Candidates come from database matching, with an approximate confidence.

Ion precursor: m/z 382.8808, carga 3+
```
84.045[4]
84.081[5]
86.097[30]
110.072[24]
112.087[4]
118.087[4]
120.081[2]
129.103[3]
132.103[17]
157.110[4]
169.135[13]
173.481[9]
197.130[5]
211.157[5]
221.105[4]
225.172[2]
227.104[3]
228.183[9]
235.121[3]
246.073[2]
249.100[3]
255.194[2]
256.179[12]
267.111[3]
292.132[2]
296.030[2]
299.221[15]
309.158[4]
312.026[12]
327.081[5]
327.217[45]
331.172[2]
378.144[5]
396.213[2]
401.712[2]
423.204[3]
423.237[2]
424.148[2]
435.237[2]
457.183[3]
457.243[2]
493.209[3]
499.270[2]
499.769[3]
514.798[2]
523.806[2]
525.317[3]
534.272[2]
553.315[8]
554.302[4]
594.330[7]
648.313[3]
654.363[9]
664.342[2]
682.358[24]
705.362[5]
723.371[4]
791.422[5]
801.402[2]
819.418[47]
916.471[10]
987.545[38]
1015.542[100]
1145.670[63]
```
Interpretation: RVAPEEHPVL
How sure: near certain, 99%
Mods: none
Elemental formula: C51H83N15O15
Theoretical neutral mass: 1145.6193 Da
Bond coverage: 8 of 9
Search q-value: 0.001
Residues the ladder does not order: R1-V2
Fragment assignments:
ion	m/z
immonium E-H2O	84.045
immonium L/I	86.097
immonium H	110.072
immonium R-NH3	112.087
b2-NH3++	120.081
y1	132.103
int(PV-CO)	169.135
int(PV)	197.130
int(PE)	227.104
a2	228.183
int(HP)	235.121
int(EH-H2O)	249.100
b2	256.179
int(EH)	267.111
a3	299.221
b3	327.217
y7-H2O++	401.712
int(PEEH)	493.209
b9-H2O++	499.270
a5	525.317
b5	553.315
y5	594.330
a6	654.363
b6-H2O	664.342
b6	682.358
y6-H2O	705.362
y6	723.371
a7	791.422
b7-H2O	801.402
b7	819.418
b8	916.471
a9	987.545
b9	1015.542

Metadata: Sample species: Homo sapiens. Conditions of this sample: run type: fraction series; strain: SK-N-MC expressing HLA-A*02:01; material: cells; health: Ewing sarcoma; treatment: untreated; extract: HLA class I peptides (bb7.2 immunoprecipitation); fraction: 9. The samples were not digested with a protease. The peptides were measured on Orbitrap Fusion.